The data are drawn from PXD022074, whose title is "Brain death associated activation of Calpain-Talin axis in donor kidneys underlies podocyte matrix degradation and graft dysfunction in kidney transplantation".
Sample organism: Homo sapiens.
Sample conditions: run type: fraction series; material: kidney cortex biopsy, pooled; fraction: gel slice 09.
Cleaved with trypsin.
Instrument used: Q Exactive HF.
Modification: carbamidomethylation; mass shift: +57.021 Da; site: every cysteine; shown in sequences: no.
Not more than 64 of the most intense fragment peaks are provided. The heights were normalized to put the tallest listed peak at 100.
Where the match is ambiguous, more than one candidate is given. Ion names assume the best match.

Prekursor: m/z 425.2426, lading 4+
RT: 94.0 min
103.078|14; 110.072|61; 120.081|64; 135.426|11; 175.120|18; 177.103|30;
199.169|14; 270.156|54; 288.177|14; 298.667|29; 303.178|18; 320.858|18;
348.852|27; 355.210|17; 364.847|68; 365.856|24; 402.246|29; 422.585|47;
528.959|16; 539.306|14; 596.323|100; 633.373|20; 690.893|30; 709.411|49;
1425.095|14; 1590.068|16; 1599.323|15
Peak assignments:
- 110.072: Imm-H
- 120.081: Imm-F
- 175.120: y1
- 270.156: y4++
- 298.667: y5++
- 303.178: y2
- 355.210: y6++
- 402.246: y3
- 422.585: y11+++
- 528.959: y14+++
- 539.306: y4
- 596.323: y5
- 633.373: y11++
- 690.893: y12++
- 709.411: y6
Call: LGFDTRVTVLGHVQR, 99%
Modified residues: none
Molecular formula: C75H124N24O21
Monoisotopic mass: 1696.9373 Da
Precursor mass error: +2.4 ppm
Explained intensity: 68%
Bonds covered: 9 of 14
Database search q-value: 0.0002
From protein: ATP-dependent 6-phosphofructokinase, liver type (PFKL, P17858)
Organism: Homo sapiens
Stretches of unproven order: G2-F3, T5-V9